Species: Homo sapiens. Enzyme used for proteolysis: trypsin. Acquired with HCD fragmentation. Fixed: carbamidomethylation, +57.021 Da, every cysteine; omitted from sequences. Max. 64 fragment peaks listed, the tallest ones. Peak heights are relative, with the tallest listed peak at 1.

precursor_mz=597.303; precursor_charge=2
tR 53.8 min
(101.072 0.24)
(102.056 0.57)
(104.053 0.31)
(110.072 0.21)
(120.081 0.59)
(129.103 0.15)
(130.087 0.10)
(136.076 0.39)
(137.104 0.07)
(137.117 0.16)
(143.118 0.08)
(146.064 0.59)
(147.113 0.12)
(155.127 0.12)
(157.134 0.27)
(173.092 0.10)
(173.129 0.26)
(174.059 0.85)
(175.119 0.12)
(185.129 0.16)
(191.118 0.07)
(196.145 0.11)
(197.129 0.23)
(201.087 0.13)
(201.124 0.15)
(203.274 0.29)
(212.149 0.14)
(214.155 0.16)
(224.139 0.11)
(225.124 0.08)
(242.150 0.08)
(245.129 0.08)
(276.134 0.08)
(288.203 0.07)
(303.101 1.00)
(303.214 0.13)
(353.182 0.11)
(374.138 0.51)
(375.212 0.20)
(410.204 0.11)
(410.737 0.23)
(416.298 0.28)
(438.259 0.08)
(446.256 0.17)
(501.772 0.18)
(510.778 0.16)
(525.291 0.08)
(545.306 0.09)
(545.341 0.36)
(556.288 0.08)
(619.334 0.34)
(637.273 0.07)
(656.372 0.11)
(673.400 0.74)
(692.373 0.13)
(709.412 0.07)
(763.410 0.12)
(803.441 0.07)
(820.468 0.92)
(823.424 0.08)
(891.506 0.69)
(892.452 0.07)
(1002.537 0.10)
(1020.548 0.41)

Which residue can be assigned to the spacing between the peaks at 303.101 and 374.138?
The spacing of 71.037 matches alanine (A), whose residue mass is 71.037.

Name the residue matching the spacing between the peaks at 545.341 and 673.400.
Spacing 128.059 -> glutamine (Q), residue mass 128.059.

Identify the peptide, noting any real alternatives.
{"[Acetyl]-MEAFQELRK": 0.99}

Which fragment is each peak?
b2 303.101 | y6 820.468 | b1 174.059 | y5 673.400 | y7 891.506 | F immonium 120.081 | a1 146.064 | E immonium 102.056 | b3 374.138 | y8 1020.548 | y4 545.341 | M immonium 104.053 | y3 416.298 | Q immonium 101.072 | y6 2+ 410.737 | y8-H2O 2+ 501.772 | y7 2+ 446.256 | y8 2+ 510.778 | y1-H2O 129.103 | int(EA) 201.087 | y2 303.214 | y1 147.113 | y5-NH3 656.372 | y8-H2O 1002.537 | int(EA-CO) 173.092 | y1-NH3 130.087 | int(FQ) 276.134 | y6-NH3 803.441

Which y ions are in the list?
y1, y2, y3, y4, y5, y6, y7 and y8.